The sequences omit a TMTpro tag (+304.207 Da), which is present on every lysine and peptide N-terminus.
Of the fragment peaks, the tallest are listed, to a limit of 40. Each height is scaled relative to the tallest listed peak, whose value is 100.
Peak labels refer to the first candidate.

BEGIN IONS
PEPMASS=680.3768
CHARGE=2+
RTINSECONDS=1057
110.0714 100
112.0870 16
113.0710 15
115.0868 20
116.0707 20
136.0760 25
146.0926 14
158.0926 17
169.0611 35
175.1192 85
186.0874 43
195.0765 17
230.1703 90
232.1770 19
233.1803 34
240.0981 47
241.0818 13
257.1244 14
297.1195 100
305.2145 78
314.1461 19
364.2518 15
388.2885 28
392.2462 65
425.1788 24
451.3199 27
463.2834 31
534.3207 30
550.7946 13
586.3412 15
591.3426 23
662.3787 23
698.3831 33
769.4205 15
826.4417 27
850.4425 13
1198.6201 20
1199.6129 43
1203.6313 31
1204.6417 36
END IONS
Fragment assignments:
- y(1), 451.3199
- y(4), 698.3831
- y(5), 769.4205
- y(6), 826.4417
- b(1), 392.2462
- b(2), 463.2834
- b(3), 534.3207
- b(4), 591.3426
- b(5), 662.3787
- a(1), 364.2518
- int. GAG, 186.0874
- int. AGAG, 257.1244
- intact tag, 305.2145
What it could be:
1. SAAGAGCSK: 0.99
Modified residues: only the fixed ones
Elemental formula: C44[13C]14H100N12[15N]4O18S
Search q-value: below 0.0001
From protein: rRNA methyltransferase 3, mitochondrial (MRM3, Q9HC36)
Organism: Homo sapiens
Neutral mass: 1358.739 Da
Order not shown by the fragments: G6-S8

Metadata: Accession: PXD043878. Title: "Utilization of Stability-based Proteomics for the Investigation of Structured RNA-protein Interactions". The sample was obtained from Homo sapiens. Experimental condition: strain: LNCaP; material: nuclear lysate. Digestion was done with trypsin. Acquisition: HCD on Orbitrap Exploris 480.